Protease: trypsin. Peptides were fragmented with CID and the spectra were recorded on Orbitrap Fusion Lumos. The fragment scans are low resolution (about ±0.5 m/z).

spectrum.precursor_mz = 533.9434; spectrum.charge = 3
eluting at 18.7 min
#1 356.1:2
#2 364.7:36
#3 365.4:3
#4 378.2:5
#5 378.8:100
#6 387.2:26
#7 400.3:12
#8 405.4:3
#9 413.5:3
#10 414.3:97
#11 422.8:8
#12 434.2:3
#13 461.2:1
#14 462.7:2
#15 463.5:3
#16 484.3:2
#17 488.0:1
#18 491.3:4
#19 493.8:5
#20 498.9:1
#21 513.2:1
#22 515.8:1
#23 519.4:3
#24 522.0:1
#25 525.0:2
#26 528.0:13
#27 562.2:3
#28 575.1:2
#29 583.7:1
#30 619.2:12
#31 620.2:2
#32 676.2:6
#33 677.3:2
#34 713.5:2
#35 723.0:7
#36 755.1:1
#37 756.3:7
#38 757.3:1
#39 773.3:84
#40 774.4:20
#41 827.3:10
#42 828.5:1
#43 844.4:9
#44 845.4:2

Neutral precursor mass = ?
1598.808 Da. Working: subtract the proton mass 1.00728 from the m/z, then multiply by 3.

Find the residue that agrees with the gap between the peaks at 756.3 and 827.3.
A gap of 71.0 fits alanine (A), residue mass 71.0.

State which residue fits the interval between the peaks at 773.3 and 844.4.
The gap is 71.1, which matches alanine (A), residue mass 71.0.

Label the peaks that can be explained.
y3-H2O at 356.1; b4²⁺ at 378.8; y8²⁺ at 387.2; b5²⁺ at 414.3; y9²⁺ at 422.8; b1 at 434.2; precursor-H2O³⁺ at 528.0; y6 or b3 at 619.2; y7 at 676.2; y7 isotope at 677.3; b4 at 756.3; b4 isotope at 757.3; y8 at 773.3; y8 isotope at 774.4; b5 at 827.3; b5 isotope at 828.5; y9 at 844.4; y9 isotope at 845.4

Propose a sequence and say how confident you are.
(tmtpro)-EQGHAPGGTSQAR
Estimated confidence: high

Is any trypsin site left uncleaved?
None were missed.

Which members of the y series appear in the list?
y7, y8 and y9.

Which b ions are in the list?
b1, b4 and b5.